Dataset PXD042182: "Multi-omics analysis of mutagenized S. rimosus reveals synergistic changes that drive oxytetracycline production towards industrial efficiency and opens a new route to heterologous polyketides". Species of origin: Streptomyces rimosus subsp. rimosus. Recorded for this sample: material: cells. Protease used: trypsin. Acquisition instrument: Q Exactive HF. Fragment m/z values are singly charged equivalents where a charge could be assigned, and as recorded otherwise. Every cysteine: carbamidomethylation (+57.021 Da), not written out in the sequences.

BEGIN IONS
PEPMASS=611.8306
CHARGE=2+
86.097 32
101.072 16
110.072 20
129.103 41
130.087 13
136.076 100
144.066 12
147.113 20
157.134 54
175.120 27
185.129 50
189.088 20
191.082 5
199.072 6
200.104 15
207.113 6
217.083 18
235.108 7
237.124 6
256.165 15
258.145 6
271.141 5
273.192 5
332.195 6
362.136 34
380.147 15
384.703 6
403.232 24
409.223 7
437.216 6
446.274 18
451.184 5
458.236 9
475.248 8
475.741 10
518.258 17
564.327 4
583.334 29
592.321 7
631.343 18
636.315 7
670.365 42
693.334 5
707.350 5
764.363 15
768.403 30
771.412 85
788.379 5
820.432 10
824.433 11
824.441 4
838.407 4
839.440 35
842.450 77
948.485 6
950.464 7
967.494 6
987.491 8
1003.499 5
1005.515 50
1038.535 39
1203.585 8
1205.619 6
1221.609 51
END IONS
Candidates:
1. ALAQAHLDAGQK [secure, 99%]
Mods: none; Elemental formula: C52H87N17O17; Calculated monoisotopic mass: 1221.6466 Da; Protein's organism: Streptomyces rimosus; Residues the ladder does not order: A1-L2
Assigned peaks: a2 = 157.13; b2 = 185.13; y1-H2O = 129.10; y10 = 1038.54; y8 = 839.44; imm. L/I = 86.10; y7 = 768.40; y4 = 403.23; imm. H = 110.07; y1 = 147.11; y6 = 631.34; y5 = 518.26; imm. Q = 101.07; b3 = 256.17; y1-NH3 = 130.09; b8 = 820.43; y9-NH3++ = 475.74; y9-H2O++ = 475.25; b6 = 592.32; y9-NH3 = 950.46; y3 = 332.20; y7++ = 384.70; AHLD internal = 437.22; y2-NH3 = 258.15; b10 = 948.49; y9 = 967.49; AQA internal = 271.14; a6 = 564.33